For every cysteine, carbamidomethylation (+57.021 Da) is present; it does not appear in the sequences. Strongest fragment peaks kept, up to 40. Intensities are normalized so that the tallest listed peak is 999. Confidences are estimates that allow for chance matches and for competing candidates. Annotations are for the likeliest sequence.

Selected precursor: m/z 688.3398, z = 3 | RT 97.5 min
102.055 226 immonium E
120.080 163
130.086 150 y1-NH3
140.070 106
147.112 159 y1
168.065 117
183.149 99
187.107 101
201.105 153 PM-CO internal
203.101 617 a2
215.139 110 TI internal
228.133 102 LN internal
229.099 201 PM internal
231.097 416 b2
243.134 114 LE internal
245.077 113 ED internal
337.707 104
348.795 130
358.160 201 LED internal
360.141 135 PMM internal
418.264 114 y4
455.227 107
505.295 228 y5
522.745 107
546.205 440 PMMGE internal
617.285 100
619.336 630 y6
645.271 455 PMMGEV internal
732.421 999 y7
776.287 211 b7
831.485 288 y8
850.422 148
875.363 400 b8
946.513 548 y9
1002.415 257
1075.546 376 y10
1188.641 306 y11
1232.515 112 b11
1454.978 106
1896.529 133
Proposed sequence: TEPMMGEVLEDVLNSGTIK
ID confidence: 0.99
Close rivals: -
Modifications: none | Monoisotopic mass: 2061.9962 Da | Precursor error: +0.6 ppm | Matched intensity: 81% | Measured neutral mass: 2061.998 Da

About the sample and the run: The biological material was derived from Marchantia polymorpha. The protein sample was treated with trypsin for digestion. Fragmentation by HCD; spectra measured on Q Exactive Plus.